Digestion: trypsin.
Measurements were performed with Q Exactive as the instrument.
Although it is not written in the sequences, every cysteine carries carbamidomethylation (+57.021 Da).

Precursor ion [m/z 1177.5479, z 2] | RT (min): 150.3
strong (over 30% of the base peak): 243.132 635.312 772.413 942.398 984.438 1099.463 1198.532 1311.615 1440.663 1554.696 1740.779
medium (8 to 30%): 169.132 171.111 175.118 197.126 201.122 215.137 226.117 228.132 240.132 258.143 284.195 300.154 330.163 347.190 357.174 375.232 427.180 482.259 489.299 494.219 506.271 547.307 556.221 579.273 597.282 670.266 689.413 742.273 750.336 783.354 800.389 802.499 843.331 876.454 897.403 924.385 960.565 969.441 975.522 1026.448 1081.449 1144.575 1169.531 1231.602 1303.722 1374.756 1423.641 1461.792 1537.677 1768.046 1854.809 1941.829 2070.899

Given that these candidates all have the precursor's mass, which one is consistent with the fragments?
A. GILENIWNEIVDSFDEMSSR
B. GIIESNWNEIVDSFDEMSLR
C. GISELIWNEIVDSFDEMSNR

Answer: B

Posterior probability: 99%
Matched peaks:
  175.118 y1
  375.232 y3
  506.271 y4
  635.312 y5
  750.336 y6
  897.403 y7
  984.438 y8
  1099.463 y9
  1198.532 y10
  1311.615 y11
  1440.663 y12
  1554.696 y13
  1740.779 y14
  1854.809 y15
  2070.899 y17
  171.111 b2
  284.195 b3
  800.389 b7
  1081.449 y9-H2O
  1423.641 y12-NH3
  1537.677 y13-NH3
  482.259 b5-H2O
  597.282 b6-NH3
  783.354 b7-NH3
  1026.448 b9-NH3
  201.122 internal SL
  215.137 internal IE-CO
  243.132 internal IE
  330.163 internal IES
  357.174 internal NEI